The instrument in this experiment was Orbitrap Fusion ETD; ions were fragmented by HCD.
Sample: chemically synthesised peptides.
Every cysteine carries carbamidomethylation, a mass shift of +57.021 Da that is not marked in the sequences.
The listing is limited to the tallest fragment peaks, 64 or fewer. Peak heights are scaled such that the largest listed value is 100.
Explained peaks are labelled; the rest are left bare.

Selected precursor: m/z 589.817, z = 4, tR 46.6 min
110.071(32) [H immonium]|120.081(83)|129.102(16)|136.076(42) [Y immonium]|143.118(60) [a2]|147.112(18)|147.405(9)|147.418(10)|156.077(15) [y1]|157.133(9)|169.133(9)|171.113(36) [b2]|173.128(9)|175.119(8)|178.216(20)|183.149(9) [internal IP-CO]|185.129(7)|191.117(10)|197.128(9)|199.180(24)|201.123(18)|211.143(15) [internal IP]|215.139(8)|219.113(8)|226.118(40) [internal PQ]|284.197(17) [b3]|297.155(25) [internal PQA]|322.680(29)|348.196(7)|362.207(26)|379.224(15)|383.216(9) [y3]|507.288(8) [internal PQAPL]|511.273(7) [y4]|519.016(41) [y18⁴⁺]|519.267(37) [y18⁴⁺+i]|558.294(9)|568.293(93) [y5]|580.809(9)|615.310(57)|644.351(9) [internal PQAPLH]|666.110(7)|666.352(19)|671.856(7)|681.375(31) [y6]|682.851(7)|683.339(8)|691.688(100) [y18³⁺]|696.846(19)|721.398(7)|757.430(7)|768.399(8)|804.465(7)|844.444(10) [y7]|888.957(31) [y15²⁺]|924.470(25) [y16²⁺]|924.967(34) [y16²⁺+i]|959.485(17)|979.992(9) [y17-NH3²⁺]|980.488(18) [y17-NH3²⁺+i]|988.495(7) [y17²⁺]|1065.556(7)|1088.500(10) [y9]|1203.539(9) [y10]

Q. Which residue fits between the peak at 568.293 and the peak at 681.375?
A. A gap of 113.082 fits leucine or isoleucine (L/I), residue mass 113.084.

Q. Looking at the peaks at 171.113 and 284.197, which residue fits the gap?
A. Observed difference: 113.084. Matching residue: leucine or isoleucine (L/I). Residue mass: 113.084.

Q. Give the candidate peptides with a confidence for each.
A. GIIPQAPLHLLDEDYLGQARH
Conf.: high